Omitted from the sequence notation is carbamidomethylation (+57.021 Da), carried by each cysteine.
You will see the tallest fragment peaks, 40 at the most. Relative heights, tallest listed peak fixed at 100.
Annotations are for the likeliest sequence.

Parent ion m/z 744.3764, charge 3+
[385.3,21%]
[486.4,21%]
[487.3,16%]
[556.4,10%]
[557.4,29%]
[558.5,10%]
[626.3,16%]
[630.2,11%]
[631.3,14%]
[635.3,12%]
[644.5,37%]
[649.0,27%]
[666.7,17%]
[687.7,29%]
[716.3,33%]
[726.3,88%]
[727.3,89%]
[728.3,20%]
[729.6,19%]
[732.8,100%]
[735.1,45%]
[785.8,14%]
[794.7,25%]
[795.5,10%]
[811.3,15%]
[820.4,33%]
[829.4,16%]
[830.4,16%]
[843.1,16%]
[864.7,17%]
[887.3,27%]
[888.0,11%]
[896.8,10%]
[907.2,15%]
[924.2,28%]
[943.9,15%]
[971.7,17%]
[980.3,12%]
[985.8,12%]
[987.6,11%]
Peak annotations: y3 = 385.3, y4 = 486.4, y5 = 557.4, y6 = 644.5, y14(2+) = 716.3, y18(2+) = 887.3, y19(2+) = 943.9, b6 = 631.3, b16(2+) = 794.7, b19(2+) = 924.2, b5-H2O = 556.4, b7-H2O = 726.3, b15-H2O(2+) = 735.1, b20-H2O(2+) = 971.7, y5 iso1 = 558.5
Best hit: [Acetyl]-ESSLDGLGGTGKDNLTSATLPR 80%

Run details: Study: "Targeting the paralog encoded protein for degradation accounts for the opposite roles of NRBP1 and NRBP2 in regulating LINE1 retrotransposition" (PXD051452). Origin (species): Homo sapiens. Experimental condition: strain: MCF-7; material: cells; extract: immunoprecipitate, in-gel trypsin digest. The proteins were cleaved with trypsin. Fragment m/z values are accurate only to about 0.5.